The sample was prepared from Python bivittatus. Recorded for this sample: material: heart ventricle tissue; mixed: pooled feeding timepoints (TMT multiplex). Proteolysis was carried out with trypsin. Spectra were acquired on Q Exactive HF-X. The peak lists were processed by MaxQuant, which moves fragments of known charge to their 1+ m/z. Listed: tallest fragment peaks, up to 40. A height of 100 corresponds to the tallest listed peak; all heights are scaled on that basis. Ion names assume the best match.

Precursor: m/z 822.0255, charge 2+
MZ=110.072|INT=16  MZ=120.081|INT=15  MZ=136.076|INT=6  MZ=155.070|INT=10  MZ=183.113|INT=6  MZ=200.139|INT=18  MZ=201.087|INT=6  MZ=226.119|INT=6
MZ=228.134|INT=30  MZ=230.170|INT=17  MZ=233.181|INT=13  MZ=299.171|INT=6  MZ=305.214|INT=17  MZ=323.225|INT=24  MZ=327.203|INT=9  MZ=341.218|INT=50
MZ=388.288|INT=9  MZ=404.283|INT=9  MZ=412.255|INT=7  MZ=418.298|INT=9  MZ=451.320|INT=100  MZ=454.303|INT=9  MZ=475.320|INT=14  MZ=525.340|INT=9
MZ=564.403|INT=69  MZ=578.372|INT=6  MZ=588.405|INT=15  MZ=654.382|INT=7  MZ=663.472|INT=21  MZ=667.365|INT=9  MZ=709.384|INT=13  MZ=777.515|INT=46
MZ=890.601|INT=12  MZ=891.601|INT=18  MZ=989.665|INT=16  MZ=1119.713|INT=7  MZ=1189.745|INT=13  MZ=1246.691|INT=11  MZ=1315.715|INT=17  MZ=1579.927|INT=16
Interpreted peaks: 200.139 [a2], 201.087 [internal-AE], 228.134 [b2], 305.214 [whole tag], 327.203 [internal-VIN], 341.218 [b3], 451.320 [y1], 454.303 [b4], 525.340 [b5], 564.403 [y2], 654.382 [b6], 663.472 [y3], 777.515 [y4], 890.601 [y5], 989.665 [y6], 1189.745 [y8]
Sequence: NLLLAEVINVIK[TMTpro]
How sure: high
Other possibilities: -
Precursor error: +0.6 ppm
Matched intensity: 61%
Backbone bonds with an ion: 10 of 11
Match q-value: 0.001
Observed mass: 1642.036 Da
Stretches of unproven order: N1-L2